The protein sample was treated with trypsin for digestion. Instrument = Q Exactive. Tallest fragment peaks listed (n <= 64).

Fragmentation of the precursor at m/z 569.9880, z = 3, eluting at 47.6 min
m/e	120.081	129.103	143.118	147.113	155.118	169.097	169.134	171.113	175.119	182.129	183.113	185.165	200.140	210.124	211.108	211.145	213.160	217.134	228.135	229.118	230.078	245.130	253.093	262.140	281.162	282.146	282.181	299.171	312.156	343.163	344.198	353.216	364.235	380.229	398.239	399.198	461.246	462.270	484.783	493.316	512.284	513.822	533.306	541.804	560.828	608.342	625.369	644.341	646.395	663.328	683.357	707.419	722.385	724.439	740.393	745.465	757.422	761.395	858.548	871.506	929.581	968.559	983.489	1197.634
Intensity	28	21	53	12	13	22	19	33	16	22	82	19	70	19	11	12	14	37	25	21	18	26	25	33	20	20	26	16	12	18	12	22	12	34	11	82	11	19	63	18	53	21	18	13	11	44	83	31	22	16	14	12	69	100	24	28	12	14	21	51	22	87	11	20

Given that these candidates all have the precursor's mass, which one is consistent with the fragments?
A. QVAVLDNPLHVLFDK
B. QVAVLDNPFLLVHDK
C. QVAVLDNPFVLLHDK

The answer is C.

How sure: 99%
Annotation:
147.113 → y1
262.140 → y2
399.198 → y3
512.284 → y4
625.369 → y5
724.439 → y6
871.506 → y7
968.559 → y8
484.783 → y8++
541.804 → y9++
1197.634 → y10
228.135 → b2
299.171 → b3
398.239 → b4
740.393 → b7
129.103 → y1-H2O
707.419 → y6-NH3
210.124 → b2-H2O
211.108 → b2-NH3
281.162 → b3-H2O
282.146 → b3-NH3
380.229 → b4-H2O
493.316 → b5-H2O
608.342 → b6-H2O
722.385 → b7-H2O
200.140 → a2
143.118 → internal VA-CO
171.113 → internal VA
185.165 → internal VL-CO
213.160 → internal VL
217.134 → internal PF-CO
229.118 → internal LD
230.078 → internal DN
245.130 → internal PF
253.093 → internal HD
343.163 → internal LDN
344.198 → internal PFV
364.235 → internal LLH
120.081 → imm. F
Likely also present: IPALVIAPFAK [z=2] - b2 211.145, b3 282.181, y4 462.270, y5 533.306, y6 646.395, y7 745.465, y8 858.548, y9 929.581